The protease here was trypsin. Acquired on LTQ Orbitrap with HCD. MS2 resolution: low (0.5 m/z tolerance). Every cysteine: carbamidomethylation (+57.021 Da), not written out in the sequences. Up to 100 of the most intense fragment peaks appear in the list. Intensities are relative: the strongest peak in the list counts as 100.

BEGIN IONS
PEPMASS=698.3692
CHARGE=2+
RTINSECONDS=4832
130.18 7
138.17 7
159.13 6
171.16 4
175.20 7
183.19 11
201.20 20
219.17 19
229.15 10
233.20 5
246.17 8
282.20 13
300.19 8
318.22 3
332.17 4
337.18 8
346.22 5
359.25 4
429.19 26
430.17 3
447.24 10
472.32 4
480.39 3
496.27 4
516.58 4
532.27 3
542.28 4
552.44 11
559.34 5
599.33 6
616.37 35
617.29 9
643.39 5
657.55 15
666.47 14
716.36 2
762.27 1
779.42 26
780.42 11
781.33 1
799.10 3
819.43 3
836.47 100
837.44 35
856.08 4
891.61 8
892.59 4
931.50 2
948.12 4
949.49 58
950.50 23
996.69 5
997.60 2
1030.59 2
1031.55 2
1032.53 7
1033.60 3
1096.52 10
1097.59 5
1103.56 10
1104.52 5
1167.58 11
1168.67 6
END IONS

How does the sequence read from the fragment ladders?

For precursor m/z 698.3692 and charge 2+: neutral mass 1394.724 Da.

y fragments, read from the C-terminus, starting with one water and one proton (19.018):
y1 175.20: +156.18 = R
y2 246.17: +70.97 = A
y3 359.25: +113.08 = L/I
y4 472.32: +113.07 = L/I
y5 559.34: +87.02 = S
y6 616.37: +57.03 = G
y7 779.42: +163.05 = Y
y8 836.47: +57.05 = G
y9 949.49: +113.02 = L/I
y10 1096.52: +147.03 = perhaps F, or M(+15.99)
y11 1167.58: +71.06 = A
Taking the last y ion from MH+ leaves 228.15 = a gap that may be D + L/I, or E + V, or M + P, or N + N (this step gives no order)

b series, reading in from the N-terminus, initial value a proton (1.007):
b2 229.15: +228.14 = a gap that may be D + L/I, or E + V, or M + P, or N + N (this step gives no order)
b3 300.19: +71.04 = A
b4 447.24: +147.05 = perhaps F, or M(+15.99)

Result: [228.14 Da]A[147.05 Da]LGYGSLLAR, incomplete where a mass is shown. Read L as L or I.

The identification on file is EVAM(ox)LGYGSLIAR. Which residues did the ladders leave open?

The gap of 228.14 is EV, calculated 228.111.
The gap of 147.05 is M(ox), calculated 147.035.
The whole peptide comes to 1394.723 Da, against 1394.724 measured.

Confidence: 0.99
Fragment annotation: 175.20 y1, 201.20 a2, 229.15 b2, 246.17 y2, 282.20 b3-H2O, 300.19 b3, 359.25 y3, 429.19 b4-H2O, 447.24 b4, 472.32 y4, 532.27 a5, 559.34 y5, 616.37 y6, 762.27 b7-H2O, 779.42 y7, 836.47 y8, 931.50 y9-H2O, 949.49 y9, 950.50 y9 isotope, 1096.52 y10, 1097.59 y10 isotope, 1167.58 y11, 1168.67 y11 isotope